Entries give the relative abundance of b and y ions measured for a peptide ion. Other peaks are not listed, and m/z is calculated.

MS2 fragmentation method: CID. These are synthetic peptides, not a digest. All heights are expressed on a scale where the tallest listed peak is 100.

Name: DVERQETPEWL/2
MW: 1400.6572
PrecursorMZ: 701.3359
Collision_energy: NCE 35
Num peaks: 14
318.181 9 y2
500.246 2 b4
542.749 3 b9^2
544.277 80 y4
594.288 3 y9^2
628.305 7 b5
635.789 98 b10^2
643.822 4 y10^2
645.324 14 y5
757.348 15 b6
774.367 1 y6
858.395 100 b7
1058.526 2 y8
1084.491 21 b9

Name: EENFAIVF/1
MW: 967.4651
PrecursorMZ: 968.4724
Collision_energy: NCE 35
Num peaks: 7
373.135 4 b3
449.276 1 y4
520.204 2 b4
591.241 18 b5
704.325 78 b6
710.387 1 y6
803.393 100 b7

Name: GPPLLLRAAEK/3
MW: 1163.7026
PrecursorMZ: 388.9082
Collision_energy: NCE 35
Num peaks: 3
155.081 5 b2
457.295 3 y8^2
505.821 100 y9^2

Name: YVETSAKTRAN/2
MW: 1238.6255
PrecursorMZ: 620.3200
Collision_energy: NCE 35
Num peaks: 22
263.139 23 b2
330.693 2 y6^2
360.199 6 y3
374.209 3 y7^2
392.182 11 b3
424.733 39 y8^2
461.247 45 y4
489.254 100 y9^2
493.229 10 b4
518.775 36 b9^2
538.788 23 y10^2
554.293 29 b10^2
580.261 14 b5
589.342 91 y5
651.298 3 b6
660.379 49 y6
747.411 63 y7
779.393 6 b7
848.458 60 y8
880.441 10 b8
977.501 75 y9
1036.542 1 b9

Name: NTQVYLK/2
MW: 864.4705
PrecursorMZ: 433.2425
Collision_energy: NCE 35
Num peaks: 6
216.098 38 b2
376.221 25 y6^2
423.260 25 y3
522.329 38 y4
650.387 100 y5
719.372 25 b6

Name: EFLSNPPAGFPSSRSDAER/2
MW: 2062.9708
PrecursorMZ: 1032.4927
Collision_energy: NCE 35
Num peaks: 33
375.199 59 y3
490.226 6 y4
502.741 1 y9^2
576.276 3 y10^2
577.258 7 y5
591.277 3 b5
640.305 3 y12^2
688.330 4 b6
737.358 79 y14^2
744.367 3 b14^2
785.383 11 b7
787.884 3 b15^2
794.379 14 y15^2
820.391 6 y7
837.895 8 y16^2
845.397 1 b16^2
856.420 3 b8
880.916 1 b17^2
894.437 18 y17^2
913.441 3 b9
945.437 11 b18^2
967.971 100 y18^2
1004.476 8 y9
1060.510 4 b10
1151.544 3 y10
1208.565 4 y11
1376.655 1 y13
1473.708 7 y14
1487.728 3 b14
1574.760 3 b15
1674.783 3 y16
1689.787 54 b16
1889.866 10 b18

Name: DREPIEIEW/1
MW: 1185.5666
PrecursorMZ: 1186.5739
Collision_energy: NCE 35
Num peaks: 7
401.178 2 b3
611.315 1 b5
740.357 16 b6
786.403 2 y6
853.441 4 b7
982.484 22 b8
1071.547 100 y8

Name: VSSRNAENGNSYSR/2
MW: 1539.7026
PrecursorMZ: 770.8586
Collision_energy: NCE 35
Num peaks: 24
262.151 6 y2
425.214 8 y3
430.241 17 b4
499.220 3 y9^2
512.246 17 y4
544.284 14 b5
558.755 3 b11^2
615.321 11 b6
626.289 14 y5
634.292 8 y11^2
677.808 14 y12^2
683.311 31 y6
721.324 6 y13^2
744.363 86 b7
797.354 100 y7
858.406 17 b8
915.428 8 b9
926.396 28 y8
997.433 31 y9
1029.471 19 b10
1111.476 56 y10
1116.503 11 b11
1279.566 11 b12
1366.598 17 b13

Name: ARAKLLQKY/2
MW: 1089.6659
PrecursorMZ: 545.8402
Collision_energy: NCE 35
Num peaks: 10
228.146 1 b2
310.176 9 y2
391.256 2 b7^2
427.278 3 b4
438.235 5 y3
455.303 100 b8^2
653.446 13 b6
664.403 1 y5
781.504 28 b7
863.535 2 y7

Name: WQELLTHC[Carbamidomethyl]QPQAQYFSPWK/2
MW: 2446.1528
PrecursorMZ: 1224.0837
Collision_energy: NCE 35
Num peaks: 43
430.245 21 y3
444.188 1 b3
517.277 14 y4
557.272 8 b4
577.785 2 y9^2
598.779 4 b9^2
626.311 2 y10^2
647.306 2 b10^2
664.345 15 y5
670.356 4 b5
711.335 1 b11^2
771.404 2 b6
810.883 5 b13^2
827.409 26 y6
838.886 7 y13^2
889.409 11 y14^2
892.415 7 b14^2
908.462 31 b7
945.951 17 y15^2
955.467 19 y7
965.949 5 b15^2
1002.493 27 y16^2
1009.465 6 b16^2
1026.504 17 y8
1057.991 16 b17^2
1067.015 13 y17^2
1068.493 29 b8
1131.044 14 y18^2
1151.031 12 b18^2
1154.563 7 y9
1196.552 79 b9
1251.616 100 y10
1293.604 3 b10
1379.674 13 y11
1421.663 7 b11
1492.700 29 b12
1539.705 67 y12
1620.759 31 b13
1676.764 62 y13
1777.812 57 y14
1783.822 23 b14
1890.896 13 y15
1930.891 31 b15

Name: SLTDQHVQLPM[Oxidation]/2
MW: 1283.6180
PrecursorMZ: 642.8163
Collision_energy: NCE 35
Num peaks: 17
201.123 1 b2
263.106 71 y2
376.190 24 y3
504.249 2 y4
511.767 8 b9^2
542.758 8 y9^2
560.293 9 b10^2
599.300 3 y10^2
603.317 2 y5
682.315 3 b6
740.376 3 y6
781.384 4 b7
868.435 2 y7
909.442 29 b8
983.461 2 y8
1022.527 100 b9
1084.509 2 y9

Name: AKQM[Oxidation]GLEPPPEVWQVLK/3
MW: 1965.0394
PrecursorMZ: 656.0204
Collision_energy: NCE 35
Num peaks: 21
387.694 2 b7^2
436.221 5 b8^2
475.233 1 b4
484.747 7 b9^2
533.273 1 b10^2
548.313 7 y9^2
596.840 100 y10^2
597.795 11 b11^2
645.339 6 b6
647.329 4 b12^2
673.403 3 y5
772.472 1 y6
774.381 35 b7
853.932 2 b15^2
871.434 3 b8
883.961 2 y15^2
901.514 1 y7
910.474 4 b16^2
998.567 7 y8
1095.620 4 y9
1192.672 2 y10

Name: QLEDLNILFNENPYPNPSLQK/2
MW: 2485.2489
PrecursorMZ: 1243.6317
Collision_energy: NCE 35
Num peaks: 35
388.255 2 y3
475.287 2 y4
486.219 2 b4
572.340 32 y5
599.304 3 b5
686.383 7 y6
700.844 1 y12^2
713.346 5 b6
774.378 2 y13^2
783.436 83 y7
826.430 11 b7
887.462 2 y15^2
939.515 14 b8
944.484 2 y16^2
946.499 9 y8
1001.026 4 y17^2
1043.552 100 y9
1058.539 3 y18^2
1086.583 18 b9
1123.060 9 y19^2
1157.595 62 y10
1179.602 15 y20^2
1200.626 12 b10
1286.638 23 y11
1329.668 18 b11
1400.680 84 y12
1443.711 24 b12
1540.764 1 b13
1547.749 78 y13
1660.833 82 y14
1703.828 28 b14
1773.917 15 y15
1800.880 2 b15
1887.960 16 y16
1914.923 19 b16

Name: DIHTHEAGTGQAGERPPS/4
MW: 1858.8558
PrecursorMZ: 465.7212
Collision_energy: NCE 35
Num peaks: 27
268.793 2 b7^3
300.155 6 y3
321.664 34 y6^2
357.182 40 y7^2
383.176 48 b11^3
402.685 2 b7^2
406.855 75 b12^3
421.212 1 y8^2
425.862 63 b13^3
431.196 1 b8^2
449.723 9 y9^2
456.257 18 y4
481.720 6 b9^2
498.903 1 y15^3
510.231 18 b10^2
520.910 28 b15^3
528.757 1 y11^2
544.589 2 y16^3
553.261 7 b16^3
564.276 1 y12^2
574.260 100 b11^2
582.284 1 y17^3
585.299 32 y5
609.779 53 b12^2
638.289 9 b13^2
642.321 57 y6
713.358 20 y7